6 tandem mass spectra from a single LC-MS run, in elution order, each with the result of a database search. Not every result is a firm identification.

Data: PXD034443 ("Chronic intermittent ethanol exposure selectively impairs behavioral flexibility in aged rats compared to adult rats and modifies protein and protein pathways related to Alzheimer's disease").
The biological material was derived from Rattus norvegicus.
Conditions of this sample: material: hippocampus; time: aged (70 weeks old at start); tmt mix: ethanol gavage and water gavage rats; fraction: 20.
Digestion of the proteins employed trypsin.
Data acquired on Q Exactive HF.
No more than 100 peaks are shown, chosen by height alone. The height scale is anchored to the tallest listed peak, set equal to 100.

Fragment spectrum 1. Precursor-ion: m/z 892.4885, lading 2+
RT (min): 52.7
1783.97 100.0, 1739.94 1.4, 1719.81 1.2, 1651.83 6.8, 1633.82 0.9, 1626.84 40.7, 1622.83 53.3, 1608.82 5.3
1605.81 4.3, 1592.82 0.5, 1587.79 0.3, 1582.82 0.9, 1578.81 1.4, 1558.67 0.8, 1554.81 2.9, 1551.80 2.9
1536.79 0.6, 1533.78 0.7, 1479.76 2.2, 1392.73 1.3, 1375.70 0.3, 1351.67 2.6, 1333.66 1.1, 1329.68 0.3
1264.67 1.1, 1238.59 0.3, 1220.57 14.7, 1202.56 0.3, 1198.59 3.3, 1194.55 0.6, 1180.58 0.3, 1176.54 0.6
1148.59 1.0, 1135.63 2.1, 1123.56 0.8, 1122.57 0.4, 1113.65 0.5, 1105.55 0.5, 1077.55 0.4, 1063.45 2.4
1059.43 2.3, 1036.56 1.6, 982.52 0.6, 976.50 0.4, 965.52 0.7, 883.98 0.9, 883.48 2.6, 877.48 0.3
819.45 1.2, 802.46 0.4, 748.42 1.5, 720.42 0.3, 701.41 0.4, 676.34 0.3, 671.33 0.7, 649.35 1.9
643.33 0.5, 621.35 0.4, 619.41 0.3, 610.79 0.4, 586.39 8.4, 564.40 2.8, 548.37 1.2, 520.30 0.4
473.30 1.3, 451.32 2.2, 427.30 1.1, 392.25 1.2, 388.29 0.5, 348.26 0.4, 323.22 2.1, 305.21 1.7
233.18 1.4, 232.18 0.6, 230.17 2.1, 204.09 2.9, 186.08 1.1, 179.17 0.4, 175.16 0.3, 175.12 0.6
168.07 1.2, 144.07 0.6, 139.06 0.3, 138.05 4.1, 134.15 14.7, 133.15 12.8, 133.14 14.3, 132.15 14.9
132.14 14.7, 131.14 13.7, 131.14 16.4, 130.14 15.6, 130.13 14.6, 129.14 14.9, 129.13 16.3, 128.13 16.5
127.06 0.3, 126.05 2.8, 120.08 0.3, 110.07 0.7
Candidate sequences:
#1 [+304.2071]-SQEVAYTDIK[+304.2071] + a sodium ion in place of a proton (+21.982 Da) (site open): low, 40%
Interpreted peaks:
128.13 reporter ion
129.13 reporter ion
129.14 reporter ion
130.13 reporter ion
130.14 reporter ion
131.14 reporter ion
131.14 reporter ion
132.14 reporter ion
132.15 reporter ion
133.14 reporter ion
133.15 reporter ion
134.15 reporter ion
305.21 intact tag
392.25 b1
451.32 y1
520.30 b2
564.40 y2
621.35 a3
649.35 b3
701.41 y3
720.42 a4
748.42 b4
802.46 y4
819.45 b5
883.48 parent-H2O²⁺
883.98 parent-H2O²⁺ iso1
965.52 y5
982.52 b6
1036.56 y6
1135.63 y7
1202.56 b8-H2O
1220.57 b8
1264.67 y8
1333.66 b9
1375.70 y9-NH3
1392.73 y9
1783.97 parent

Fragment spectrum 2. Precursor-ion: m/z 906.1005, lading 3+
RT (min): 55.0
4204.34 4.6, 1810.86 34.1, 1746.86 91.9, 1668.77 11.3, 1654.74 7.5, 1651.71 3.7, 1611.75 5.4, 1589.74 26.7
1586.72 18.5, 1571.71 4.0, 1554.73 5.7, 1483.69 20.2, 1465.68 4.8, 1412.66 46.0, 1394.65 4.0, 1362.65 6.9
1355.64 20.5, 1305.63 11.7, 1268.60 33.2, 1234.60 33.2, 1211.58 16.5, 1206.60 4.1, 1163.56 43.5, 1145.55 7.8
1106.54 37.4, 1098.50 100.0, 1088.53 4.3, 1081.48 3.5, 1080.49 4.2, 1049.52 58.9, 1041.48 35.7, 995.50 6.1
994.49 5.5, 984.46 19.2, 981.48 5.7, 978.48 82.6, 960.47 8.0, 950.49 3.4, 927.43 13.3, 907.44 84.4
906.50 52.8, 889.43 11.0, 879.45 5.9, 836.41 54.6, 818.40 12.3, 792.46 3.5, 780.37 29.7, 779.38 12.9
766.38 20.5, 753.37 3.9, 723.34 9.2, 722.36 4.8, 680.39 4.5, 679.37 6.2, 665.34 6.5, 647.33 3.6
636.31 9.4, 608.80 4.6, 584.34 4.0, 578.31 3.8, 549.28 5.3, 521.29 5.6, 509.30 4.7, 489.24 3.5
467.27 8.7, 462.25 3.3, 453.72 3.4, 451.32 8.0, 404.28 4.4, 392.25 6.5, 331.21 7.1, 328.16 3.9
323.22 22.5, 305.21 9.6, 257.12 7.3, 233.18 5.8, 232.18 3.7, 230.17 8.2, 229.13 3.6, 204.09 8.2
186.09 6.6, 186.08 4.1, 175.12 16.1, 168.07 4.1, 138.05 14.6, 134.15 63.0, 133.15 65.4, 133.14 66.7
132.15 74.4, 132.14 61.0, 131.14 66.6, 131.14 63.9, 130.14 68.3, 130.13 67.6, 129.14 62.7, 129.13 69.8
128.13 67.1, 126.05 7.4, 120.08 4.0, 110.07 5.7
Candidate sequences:
#1 [+304.2071]-EGHSWRWSDGLGFSYHNFAR with an M+3 precursor: medium, 70%
Interpreted peaks:
110.07 H immonium
120.08 F immonium
128.13 reporter ion
129.13 reporter ion
129.14 reporter ion
130.13 reporter ion
130.14 reporter ion
131.14 reporter ion
131.14 reporter ion
132.14 reporter ion
132.15 reporter ion
133.14 reporter ion
133.15 reporter ion
134.15 reporter ion
175.12 y1
229.13 y2-NH3
305.21 intact tag
723.34 b9²⁺
1041.48 y8
1080.49 y9-H2O
1081.48 y9-NH3
1098.50 y9
1211.58 y10
1268.60 y11

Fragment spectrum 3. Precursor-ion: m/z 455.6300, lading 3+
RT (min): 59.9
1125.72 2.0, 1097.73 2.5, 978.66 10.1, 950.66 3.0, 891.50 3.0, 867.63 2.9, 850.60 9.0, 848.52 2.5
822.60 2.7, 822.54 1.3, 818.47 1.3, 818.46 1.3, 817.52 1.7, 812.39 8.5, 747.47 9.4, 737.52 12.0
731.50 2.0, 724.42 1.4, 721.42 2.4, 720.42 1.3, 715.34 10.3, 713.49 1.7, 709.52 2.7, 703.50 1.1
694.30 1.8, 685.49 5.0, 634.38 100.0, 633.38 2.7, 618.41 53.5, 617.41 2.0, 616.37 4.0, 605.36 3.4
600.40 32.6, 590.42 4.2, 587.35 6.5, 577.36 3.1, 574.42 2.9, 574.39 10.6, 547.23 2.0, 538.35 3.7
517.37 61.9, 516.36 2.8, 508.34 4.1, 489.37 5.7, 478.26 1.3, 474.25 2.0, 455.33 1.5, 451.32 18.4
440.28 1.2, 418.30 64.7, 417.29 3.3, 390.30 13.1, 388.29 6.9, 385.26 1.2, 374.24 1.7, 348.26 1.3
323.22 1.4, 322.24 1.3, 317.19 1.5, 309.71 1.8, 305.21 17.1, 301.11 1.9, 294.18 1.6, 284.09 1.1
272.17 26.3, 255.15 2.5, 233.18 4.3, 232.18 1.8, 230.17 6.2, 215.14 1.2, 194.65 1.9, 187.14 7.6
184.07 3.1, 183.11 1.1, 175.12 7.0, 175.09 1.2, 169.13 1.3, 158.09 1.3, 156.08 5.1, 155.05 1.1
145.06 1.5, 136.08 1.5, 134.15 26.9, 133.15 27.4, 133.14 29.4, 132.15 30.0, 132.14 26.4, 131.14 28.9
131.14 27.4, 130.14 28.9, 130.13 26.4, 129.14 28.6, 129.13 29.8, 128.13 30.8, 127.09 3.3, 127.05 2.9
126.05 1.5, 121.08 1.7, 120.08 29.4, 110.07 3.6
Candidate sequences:
#1 [+304.2071]-LVTIGS[-18.0106]GK[+304.2071]: fairly high, 90%
Precursor mass error: -0.2 ppm
Interpreted peaks:
127.05 int. GS[-18.0106]
128.13 reporter ion
129.13 reporter ion
129.14 reporter ion
130.13 reporter ion
130.14 reporter ion
131.14 reporter ion
131.14 reporter ion
132.14 reporter ion
132.15 reporter ion
133.14 reporter ion
133.15 reporter ion
134.15 reporter ion
184.07 int. GS[-18.0106]G
187.14 int. TI-CO
215.14 int. TI
305.21 intact tag
374.24 y5²⁺
390.30 a1
418.30 b1
451.32 y1
489.37 a2
508.34 y2
517.37 b2
577.36 y3
590.42 a3
600.40 b3-H2O
616.37 y4-H2O
618.41 b3
634.38 y4
703.50 a4
713.49 b4-H2O
731.50 b4
747.47 y5
848.52 y6

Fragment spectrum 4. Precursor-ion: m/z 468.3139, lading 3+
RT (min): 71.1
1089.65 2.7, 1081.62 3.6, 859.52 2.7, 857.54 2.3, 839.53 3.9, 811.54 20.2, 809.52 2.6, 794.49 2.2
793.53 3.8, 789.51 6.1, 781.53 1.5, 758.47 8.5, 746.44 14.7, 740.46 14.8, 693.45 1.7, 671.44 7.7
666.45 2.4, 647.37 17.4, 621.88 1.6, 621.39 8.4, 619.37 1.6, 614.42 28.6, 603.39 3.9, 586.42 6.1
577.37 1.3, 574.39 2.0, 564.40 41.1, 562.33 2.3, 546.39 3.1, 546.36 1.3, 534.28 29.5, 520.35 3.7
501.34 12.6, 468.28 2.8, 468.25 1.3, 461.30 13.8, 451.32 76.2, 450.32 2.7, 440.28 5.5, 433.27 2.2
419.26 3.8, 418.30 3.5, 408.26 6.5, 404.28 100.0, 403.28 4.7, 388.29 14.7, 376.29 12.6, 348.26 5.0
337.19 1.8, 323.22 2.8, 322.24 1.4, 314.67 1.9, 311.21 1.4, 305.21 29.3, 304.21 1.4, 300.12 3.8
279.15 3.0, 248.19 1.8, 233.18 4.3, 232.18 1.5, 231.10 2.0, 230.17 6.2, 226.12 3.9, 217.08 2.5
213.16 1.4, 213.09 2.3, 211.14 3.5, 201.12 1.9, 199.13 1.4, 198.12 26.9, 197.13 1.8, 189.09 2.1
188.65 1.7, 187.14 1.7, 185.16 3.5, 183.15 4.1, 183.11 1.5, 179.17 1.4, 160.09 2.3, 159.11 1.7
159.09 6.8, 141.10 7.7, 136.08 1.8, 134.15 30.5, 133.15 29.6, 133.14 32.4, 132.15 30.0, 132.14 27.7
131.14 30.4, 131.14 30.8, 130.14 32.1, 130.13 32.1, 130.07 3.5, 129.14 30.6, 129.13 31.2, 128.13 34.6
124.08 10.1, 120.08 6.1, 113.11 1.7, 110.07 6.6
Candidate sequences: unidentified

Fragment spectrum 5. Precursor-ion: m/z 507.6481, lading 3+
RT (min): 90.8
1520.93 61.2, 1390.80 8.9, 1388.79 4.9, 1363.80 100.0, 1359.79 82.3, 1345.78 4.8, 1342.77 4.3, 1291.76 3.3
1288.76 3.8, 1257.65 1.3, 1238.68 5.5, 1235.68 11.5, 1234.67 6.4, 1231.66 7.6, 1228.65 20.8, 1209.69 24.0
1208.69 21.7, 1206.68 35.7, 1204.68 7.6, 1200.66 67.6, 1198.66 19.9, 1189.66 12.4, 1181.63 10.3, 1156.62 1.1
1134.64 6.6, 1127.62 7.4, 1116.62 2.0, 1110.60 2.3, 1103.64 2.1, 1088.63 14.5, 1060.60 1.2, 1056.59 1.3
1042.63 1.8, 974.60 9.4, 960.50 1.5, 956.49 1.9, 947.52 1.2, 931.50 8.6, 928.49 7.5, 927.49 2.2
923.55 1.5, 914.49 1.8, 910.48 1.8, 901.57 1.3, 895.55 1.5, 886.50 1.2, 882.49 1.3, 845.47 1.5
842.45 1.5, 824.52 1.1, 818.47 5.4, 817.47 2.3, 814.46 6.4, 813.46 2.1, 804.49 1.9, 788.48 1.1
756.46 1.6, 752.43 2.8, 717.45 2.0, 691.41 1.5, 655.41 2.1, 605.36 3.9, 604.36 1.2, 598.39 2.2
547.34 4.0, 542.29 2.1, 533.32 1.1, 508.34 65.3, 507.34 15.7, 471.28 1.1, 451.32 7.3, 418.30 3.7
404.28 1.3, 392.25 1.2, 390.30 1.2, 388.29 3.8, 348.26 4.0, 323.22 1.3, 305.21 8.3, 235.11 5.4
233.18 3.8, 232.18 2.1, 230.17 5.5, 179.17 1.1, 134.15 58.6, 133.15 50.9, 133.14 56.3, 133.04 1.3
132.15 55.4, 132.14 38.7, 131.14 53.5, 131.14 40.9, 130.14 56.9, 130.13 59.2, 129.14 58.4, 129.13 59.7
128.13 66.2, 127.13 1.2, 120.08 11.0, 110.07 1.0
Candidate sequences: no peptide assigned

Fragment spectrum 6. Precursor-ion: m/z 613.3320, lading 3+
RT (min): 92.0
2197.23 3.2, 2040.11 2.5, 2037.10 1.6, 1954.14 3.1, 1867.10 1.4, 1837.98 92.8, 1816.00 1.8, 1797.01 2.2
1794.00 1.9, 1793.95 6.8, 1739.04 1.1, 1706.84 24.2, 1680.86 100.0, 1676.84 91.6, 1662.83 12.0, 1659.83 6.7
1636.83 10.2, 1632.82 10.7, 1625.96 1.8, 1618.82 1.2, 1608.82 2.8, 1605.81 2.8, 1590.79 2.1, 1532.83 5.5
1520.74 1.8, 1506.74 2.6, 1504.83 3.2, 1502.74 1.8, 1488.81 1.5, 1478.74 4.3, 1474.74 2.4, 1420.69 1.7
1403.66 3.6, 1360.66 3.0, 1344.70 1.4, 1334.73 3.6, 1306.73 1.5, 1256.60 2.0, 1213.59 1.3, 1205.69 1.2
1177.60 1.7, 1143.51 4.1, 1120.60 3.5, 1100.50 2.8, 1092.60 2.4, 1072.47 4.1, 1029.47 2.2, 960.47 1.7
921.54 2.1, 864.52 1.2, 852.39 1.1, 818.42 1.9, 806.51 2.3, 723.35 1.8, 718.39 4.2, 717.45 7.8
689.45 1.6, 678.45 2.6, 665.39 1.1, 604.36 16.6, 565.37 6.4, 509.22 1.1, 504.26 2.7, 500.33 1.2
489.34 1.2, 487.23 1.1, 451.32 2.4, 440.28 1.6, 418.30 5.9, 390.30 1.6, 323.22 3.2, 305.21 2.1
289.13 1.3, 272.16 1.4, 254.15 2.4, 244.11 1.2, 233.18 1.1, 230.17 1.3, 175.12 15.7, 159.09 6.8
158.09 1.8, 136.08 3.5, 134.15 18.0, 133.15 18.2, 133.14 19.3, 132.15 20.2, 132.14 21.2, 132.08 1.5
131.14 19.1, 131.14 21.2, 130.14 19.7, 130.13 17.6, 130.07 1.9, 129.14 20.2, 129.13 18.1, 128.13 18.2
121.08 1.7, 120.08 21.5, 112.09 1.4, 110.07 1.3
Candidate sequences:
#1 [+304.2071]-LFLAGYELTPTMR and a sodium ion in place of a proton (+21.982 Da), position not fixed by the fragments: fairly high, 90%
From protein: Similar to Vacuolar protein sorting 26 homolog (VPS26 protein homolog), isoform CRA_a (Vps26b, M0R4K2)
Taxon: Rattus norvegicus
Interpreted peaks:
112.09 R-NH3 immonium
120.08 F immonium
121.08 F immonium iso1
128.13 reporter ion
129.13 reporter ion
129.14 reporter ion
130.13 reporter ion
130.14 reporter ion
131.14 reporter ion
131.14 reporter ion
132.14 reporter ion
132.15 reporter ion
133.14 reporter ion
133.15 reporter ion
134.15 reporter ion
136.08 Y immonium
158.09 y1-NH3
175.12 y1
289.13 y2-NH3
305.21 intact tag
390.30 a1
418.30 b1
487.23 y4-NH3
504.26 y4
565.37 b2
678.45 b3
718.39 y6
806.51 b5
852.39 y7-NH3
1072.47 y9-NH3
1092.60 a7
1120.60 b7
1143.51 y10-NH3
1256.60 y11-NH3
1306.73 a9
1334.73 b9
1403.66 y12-NH3
1420.69 y12
1504.83 a11
1532.83 b11
1837.98 parent